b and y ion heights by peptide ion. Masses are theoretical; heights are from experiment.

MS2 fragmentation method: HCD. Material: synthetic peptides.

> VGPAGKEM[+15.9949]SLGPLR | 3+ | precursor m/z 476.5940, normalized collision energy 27
* 157.097/99 = b2+
* 175.119/34 = y1+
* 193.132/13 = y3++
* 221.642/7 = y4++
* 254.150/20 = b3+
* 278.184/5 = y5++
* 325.187/16 = b4+
* 385.256/76 = y3+
* 437.210/7 = b9++
* 442.277/360 = y4+
* 523.787/33 = y9++
* 552.298/413 = y10++
* 555.361/56 = y5+
* 587.816/615 = y11++
* 627.332/21 = b13++
* 636.342/510 = y12++
* 642.393/70 = y6+
* 664.853/999 = y13++
* 789.429/26 = y7+
* 873.413/18 = b9+
* 918.471/64 = y8+
* 1103.588/6 = y10+

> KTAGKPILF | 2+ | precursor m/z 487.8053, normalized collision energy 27
* 166.086/237 = y1+
* 230.150/138 = b2+
* 279.170/381 = y2+
* 292.182/16 = b6++
* 301.187/58 = b3+
* 348.724/118 = b7++
* 358.208/99 = b4+
* 405.266/721 = b8++
* 423.758/13 = y8++
* 486.303/216 = b5+
* 489.307/344 = y4+
* 583.356/18 = b6+
* 617.402/32 = y5+
* 674.424/157 = y6+
* 696.440/358 = b7+
* 745.461/637 = y7+
* 809.524/192 = b8+
* 846.508/999 = y8+

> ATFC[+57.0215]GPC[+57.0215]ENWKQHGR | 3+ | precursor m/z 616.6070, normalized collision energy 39
* 173.092/455 = b2+
* 175.119/999 = y1+
* 232.140/575 = y2+
* 369.199/774 = y3+
* 463.241/112 = y7++
* 497.258/778 = y4+
* 607.778/296 = y9++
* 625.353/661 = y5+
* 656.304/456 = y10++
* 684.815/472 = y11++
* 764.830/132 = y12++
* 811.432/380 = y6+
* 925.475/540 = y7+
* 1054.518/270 = y8+
* 1214.548/310 = y9+
* 1368.623/186 = y11+

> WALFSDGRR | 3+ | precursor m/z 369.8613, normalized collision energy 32
* 175.119/490 = y1+
* 194.624/999 = y3++
* 252.138/64 = y4++
* 258.124/89 = b2+
* 295.654/151 = y5++
* 369.188/586 = y6++
* 371.208/200 = b3+
* 388.242/125 = y3+
* 425.730/529 = y7++
* 461.249/810 = y8++
* 503.268/25 = y4+
* 590.300/46 = y5+
* 720.335/358 = b6+
* 737.369/36 = y6+

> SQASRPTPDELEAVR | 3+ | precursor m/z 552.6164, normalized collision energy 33
* 175.119/62 = y1+
* 216.098/237 = b2+
* 265.638/5 = b5++
* 274.187/16 = y2+
* 287.135/26 = b3+
* 294.179/10 = y5++
* 345.224/93 = y3+
* 364.688/6 = b7++
* 374.167/1 = b4+
* 413.214/2 = b8++
* 464.740/57 = y8++
* 470.728/5 = b9++
* 474.267/145 = y4+
* 530.268/17 = b5+
* 535.249/15 = b10++
* 563.791/8 = y10++
* 587.351/85 = y5+
* 591.791/2 = b11++
* 627.321/1 = b6+
* 641.841/17 = y11++
* 656.312/3 = b12++
* 685.357/179 = y12++
* 716.394/75 = y6+
* 720.876/999 = y13++
* 728.369/42 = b7+
* 784.905/16 = y14++
* 831.421/40 = y7+
* 928.473/49 = y8+
* 940.448/15 = b9+
* 1029.521/3 = y9+
* 1069.491/23 = b10+
* 1126.574/30 = y10+
* 1182.575/2 = b11+

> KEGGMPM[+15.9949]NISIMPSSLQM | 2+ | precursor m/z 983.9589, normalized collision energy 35
* 150.058/107 = y1+
* 258.145/70 = b2+
* 278.117/565 = y2+
* 315.166/50 = b3+
* 372.188/35 = b4+
* 391.201/87 = y3+
* 478.233/89 = y4+
* 487.725/76 = b9++
* 503.228/514 = b5+
* 531.241/97 = b10++
* 565.265/66 = y5+
* 587.783/70 = b11++
* 600.281/51 = b6+
* 653.304/98 = b12++
* 662.318/999 = y6+
* 747.316/58 = b7+
* 793.358/264 = y7+
* 861.359/106 = b8+
* 974.443/239 = b9+
* 1061.475/136 = b10+
* 1174.559/330 = b11+
* 1305.600/438 = b12+

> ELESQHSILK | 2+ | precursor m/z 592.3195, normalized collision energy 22
* 147.113/621 = y1+
* 243.134/547 = b2+
* 260.197/422 = y2+
* 372.177/274 = b3+
* 373.281/101 = y3+
* 406.735/177 = y7++
* 459.209/51 = b4+
* 460.313/403 = y4+
* 471.256/999 = y8++
* 527.798/620 = y9++
* 587.267/94 = b5+
* 597.372/480 = y5+
* 724.326/227 = b6+
* 725.430/166 = y6+
* 811.358/73 = b7+
* 812.462/899 = y7+
* 924.442/306 = b8+
* 941.505/995 = y8+
* 1037.526/541 = b9+

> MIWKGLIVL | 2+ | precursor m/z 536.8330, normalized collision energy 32
* 132.102/658 = y1+
* 231.170/521 = y2+
* 245.132/264 = b2+
* 431.211/117 = b3+
* 616.328/164 = b5+
* 642.455/120 = y6+
* 729.412/915 = b6+
* 828.534/484 = y7+
* 842.496/999 = b7+
* 941.564/182 = b8+

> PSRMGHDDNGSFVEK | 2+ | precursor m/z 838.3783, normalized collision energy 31
* 147.113/271 = y1+
* 276.155/336 = y2+
* 341.193/144 = b3+
* 375.224/368 = y3+
* 522.292/142 = y4+
* 534.220/201 = b10++
* 577.736/578 = b11++
* 651.270/999 = b12++
* 700.804/656 = b13++
* 765.326/695 = b14++
* 780.389/240 = y7+
* 781.341/513 = b7+
* 789.852/93 = y14++
* 895.416/197 = y8+
* 896.368/400 = b8+
* 1010.411/240 = b9+
* 1154.464/130 = b11+
* 1301.533/224 = b12+
* 1400.601/331 = b13+
* 1529.644/196 = b14+